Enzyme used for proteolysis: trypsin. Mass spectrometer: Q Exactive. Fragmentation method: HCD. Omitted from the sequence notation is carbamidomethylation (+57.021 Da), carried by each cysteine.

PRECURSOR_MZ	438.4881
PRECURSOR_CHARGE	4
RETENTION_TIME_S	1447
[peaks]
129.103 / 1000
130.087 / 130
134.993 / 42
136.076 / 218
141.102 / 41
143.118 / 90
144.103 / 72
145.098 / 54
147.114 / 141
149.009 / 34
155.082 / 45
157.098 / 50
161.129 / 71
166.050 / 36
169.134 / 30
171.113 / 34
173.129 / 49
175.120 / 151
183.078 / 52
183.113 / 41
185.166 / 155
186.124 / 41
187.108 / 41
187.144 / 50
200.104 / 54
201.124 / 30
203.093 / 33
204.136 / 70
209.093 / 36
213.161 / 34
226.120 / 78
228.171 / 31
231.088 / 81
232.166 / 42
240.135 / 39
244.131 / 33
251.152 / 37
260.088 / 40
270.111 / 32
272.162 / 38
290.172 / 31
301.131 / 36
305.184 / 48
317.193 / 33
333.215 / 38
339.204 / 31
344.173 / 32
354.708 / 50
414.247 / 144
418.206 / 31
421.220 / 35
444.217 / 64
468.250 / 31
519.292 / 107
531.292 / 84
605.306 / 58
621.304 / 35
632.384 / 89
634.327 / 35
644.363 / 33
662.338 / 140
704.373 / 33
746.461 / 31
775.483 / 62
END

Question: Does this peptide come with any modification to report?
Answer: Negative.

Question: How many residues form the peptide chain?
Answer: Length: 16 residues.

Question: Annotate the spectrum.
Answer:
ion	m/z
y1 +K	147.114
y2 +G	204.136
y3 +T	305.184
y4 +Y	468.250
y5 +H	605.306
y6 +V	704.373
y7^2 +H	421.220
b2 +AQ	200.104
y1-H2O	129.103
y1-NH3	130.087
y2-H2O	186.124
y2-NH3	187.108
y6-NH3^2	344.173
b2-NH3	183.078
PGD internal	270.111
PGDTIH internal	621.304
Y immonium	136.076

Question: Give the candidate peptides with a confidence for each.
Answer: AQVKPGDTIHVHYTGK
Probability: 99%

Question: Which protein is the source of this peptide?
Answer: Peptidyl-prolyl cis-trans isomerase (PPlase, Q1Q020, Kuenenia stuttgartiensis), residues 2 to 17.